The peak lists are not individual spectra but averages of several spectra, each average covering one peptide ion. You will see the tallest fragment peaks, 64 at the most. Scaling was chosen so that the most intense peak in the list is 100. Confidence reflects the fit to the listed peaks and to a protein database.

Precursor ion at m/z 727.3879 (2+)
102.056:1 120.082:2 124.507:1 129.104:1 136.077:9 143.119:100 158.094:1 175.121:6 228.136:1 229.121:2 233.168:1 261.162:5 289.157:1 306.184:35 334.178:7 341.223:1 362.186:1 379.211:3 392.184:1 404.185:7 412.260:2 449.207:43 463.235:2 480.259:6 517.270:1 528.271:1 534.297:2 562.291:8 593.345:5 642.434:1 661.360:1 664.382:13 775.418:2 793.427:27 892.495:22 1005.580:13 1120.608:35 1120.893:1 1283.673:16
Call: (cam)-IYDLVEAITGFR
Probability: 99%
Modifications: carbamidomethylation on the N-terminus
Chemical formula: C67H104N16O20
Calculated mass: 1452.7613 Da
Backbone bonds with an ion: 10 of 11
Protein: NADH-quinone oxidoreductase subunit C/D (nuoC, P33599)
Protein positions: 342-353
Residues whose order the peaks leave open: G10-F11
Peak annotations: 175.12 = y1 | 379.21 = y3 | 480.26 = y4 | 593.35 = y5 | 664.38 = y6 | 793.43 = y7 | 892.50 = y8 | 1005.58 = y9 | 1120.61 = y10 | 1283.67 = y11 | 334.18 = b2 | 449.21 = b3 | 562.29 = b4 | 661.36 = b5 | 158.09 = y1-NH3 | 362.19 = y3-NH3 | 463.24 = y4-NH3 | 775.42 = y7-H2O | 143.12 = a1 | 306.18 = a2 | 534.30 = a4 | 229.12 = internal DL | 392.18 = internal YDL | 102.06 = E immonium | 120.08 = F immonium | 136.08 = Y immonium

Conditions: Species of origin: Escherichia coli. Which fragmentation method? HCD.